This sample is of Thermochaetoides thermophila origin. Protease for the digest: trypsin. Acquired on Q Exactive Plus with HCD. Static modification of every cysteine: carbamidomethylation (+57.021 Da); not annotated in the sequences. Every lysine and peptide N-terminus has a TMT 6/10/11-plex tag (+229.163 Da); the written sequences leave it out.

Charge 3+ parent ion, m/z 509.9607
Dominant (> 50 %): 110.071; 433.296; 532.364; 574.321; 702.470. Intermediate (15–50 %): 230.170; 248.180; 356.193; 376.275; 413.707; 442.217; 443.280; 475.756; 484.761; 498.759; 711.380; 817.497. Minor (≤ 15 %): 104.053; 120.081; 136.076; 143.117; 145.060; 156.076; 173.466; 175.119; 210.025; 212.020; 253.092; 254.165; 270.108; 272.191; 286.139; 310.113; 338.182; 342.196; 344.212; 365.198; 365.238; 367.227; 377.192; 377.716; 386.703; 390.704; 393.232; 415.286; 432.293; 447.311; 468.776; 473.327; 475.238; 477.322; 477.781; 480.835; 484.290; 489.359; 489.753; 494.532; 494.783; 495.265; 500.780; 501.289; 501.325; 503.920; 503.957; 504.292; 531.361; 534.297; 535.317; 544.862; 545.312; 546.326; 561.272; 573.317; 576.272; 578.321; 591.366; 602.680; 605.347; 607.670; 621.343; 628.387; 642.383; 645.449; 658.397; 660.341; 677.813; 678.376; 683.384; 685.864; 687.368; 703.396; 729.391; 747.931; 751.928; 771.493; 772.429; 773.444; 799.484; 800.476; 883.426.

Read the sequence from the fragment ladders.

A neutral mass of 1526.860 Da follows from the precursor at m/z 509.9607 with charge 3+.

y ions in order from the C-terminus, measured from water plus a proton (19.018):
y1 376.275: +357.257 = K(+229.16)
y2 433.296: +57.021 = G
y3 532.364: +99.068 = V
y4 645.449: +113.085 = L/I
y5 702.470: +57.021 = G
y6 817.497: +115.027 = a gap consistent with D
End of the y ladder to MH+: 710.37 = an unassigned stretch

The b-ion series, read from the N-terminus, with a start of 1.007 (one proton):
b1 344.212: +343.205 = N with the terminal +229.16
b2 443.280: +99.068 = V
b3 574.321: +131.041 = M
b4 711.380: +137.059 = H
b6 883.426: +172.046 = a gap that may be D + G (this step gives no order)

Sequence with mass gaps: NVMH[gap 115.027]GLVGK. L is written for L/I.

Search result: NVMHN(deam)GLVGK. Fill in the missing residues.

- N(deam): calculated 115.027, observed 115.027
Calculated mass 1526.864 Da; observed 1526.860 Da.

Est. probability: 0.99
Fragment ions: imm(M) = 104.05; imm(H) = 110.07; cleaved tag = 230.17; int. HN(deam) = 253.09; int. N(deam)GL = 286.14; int. HN(deam)G = 310.11; b1 = 344.21; b4(2+) = 356.19; y1 = 376.28; b5(2+) = 413.71; a2 = 415.29; y2 = 433.30; b6(2+) = 442.22; b2 = 443.28; y7(2+) = 477.78; b7-H2O(2+) = 489.75; b7(2+) = 498.76; precursor-H2O(3+) = 503.96; precursor-H2O(3+)+i = 504.29; y3 = 532.36; a3 = 546.33; b3 = 574.32; y4 = 645.45; a4 = 683.38; y5 = 702.47; b4 = 711.38; y6-NH3 = 800.48; y6 = 817.50; b6 = 883.43